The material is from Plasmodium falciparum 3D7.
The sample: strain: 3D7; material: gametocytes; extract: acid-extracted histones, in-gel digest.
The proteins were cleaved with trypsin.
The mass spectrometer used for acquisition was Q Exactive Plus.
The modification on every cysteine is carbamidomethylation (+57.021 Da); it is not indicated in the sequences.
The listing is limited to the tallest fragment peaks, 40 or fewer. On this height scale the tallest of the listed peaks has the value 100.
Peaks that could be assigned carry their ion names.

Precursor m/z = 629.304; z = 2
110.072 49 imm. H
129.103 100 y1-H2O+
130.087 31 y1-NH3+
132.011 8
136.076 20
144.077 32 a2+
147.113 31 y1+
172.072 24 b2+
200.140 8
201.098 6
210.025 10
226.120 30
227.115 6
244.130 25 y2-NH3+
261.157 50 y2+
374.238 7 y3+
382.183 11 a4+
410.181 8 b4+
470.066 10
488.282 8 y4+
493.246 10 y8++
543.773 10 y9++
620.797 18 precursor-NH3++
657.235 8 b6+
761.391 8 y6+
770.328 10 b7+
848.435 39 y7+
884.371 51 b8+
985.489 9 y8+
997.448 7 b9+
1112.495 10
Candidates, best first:
1. GNTHSCININK, probability 0.99
Mods: only the fixed ones; Calculated monoisotopic mass: 1256.5932 Da; Matched intensity: 83%; Neutral mass: 1256.593 Da